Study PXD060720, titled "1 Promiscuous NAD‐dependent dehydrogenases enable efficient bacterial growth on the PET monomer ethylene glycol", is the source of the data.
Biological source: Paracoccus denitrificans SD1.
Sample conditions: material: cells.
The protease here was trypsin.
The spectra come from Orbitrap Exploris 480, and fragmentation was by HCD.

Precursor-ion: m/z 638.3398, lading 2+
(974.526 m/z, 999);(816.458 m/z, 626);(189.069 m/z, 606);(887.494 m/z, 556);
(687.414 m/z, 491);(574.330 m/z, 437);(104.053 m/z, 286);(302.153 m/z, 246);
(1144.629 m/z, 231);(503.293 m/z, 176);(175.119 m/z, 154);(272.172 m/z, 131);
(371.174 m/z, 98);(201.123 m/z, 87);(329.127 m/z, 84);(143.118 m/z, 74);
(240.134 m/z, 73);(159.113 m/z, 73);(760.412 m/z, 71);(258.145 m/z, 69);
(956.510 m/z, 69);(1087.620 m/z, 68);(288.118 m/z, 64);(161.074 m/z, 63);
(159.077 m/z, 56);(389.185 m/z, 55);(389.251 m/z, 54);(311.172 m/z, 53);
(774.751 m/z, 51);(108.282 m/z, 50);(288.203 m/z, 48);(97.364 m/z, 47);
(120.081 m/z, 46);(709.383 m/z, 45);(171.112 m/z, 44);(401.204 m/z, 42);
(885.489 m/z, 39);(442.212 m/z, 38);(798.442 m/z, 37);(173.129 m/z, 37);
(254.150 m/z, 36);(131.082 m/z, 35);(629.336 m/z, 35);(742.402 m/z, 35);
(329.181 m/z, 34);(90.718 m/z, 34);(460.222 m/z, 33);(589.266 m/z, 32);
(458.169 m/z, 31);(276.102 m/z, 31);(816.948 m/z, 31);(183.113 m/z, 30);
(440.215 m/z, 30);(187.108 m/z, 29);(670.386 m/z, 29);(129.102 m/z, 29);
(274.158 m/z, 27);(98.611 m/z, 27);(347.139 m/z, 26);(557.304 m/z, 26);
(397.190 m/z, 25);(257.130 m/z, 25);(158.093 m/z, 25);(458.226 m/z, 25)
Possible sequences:
  MGLSAELANTLR: 99%
Molecular formula: C53H94N16O18S
Calculated monoisotopic mass: 1274.6653 Da
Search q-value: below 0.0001
Source protein: ATP synthase subunit delta (atpH, A1B8N7)
Protein's organism: Paracoccus denitrificans
Residues the ladder does not order: none
Annotation: 974.526 y9, 816.458 y7, 189.069 b2, 887.494 y8, 687.414 y6, 574.330 y5, 104.053 imm(M), 302.153 b3, 1144.629 y11, 503.293 y4, 175.119 y1, 371.174 b4-18, 201.123 LS internal, 143.118 GL-28 internal, 240.134 GLS-18 internal, 258.145 GLS internal, 956.510 y9-18, 1087.620 y10, 288.118 SAE internal, 161.074 a2, 159.077 SA internal, 389.185 b4, 389.251 y3, 311.172 NTL-18 internal, 288.203 y2, 171.112 GL internal, 401.204 LSAE internal, 442.212 b5-18, 798.442 y7-18, 173.129 LS-28 internal, 131.082 SA-28 internal, 629.336 precursor-18^2, 329.181 NTL internal, 460.222 b5, 589.266 b6, 183.113 LS-18 internal, 670.386 y6-17, 274.158 a3, 557.304 y5-17, 158.093 y1-17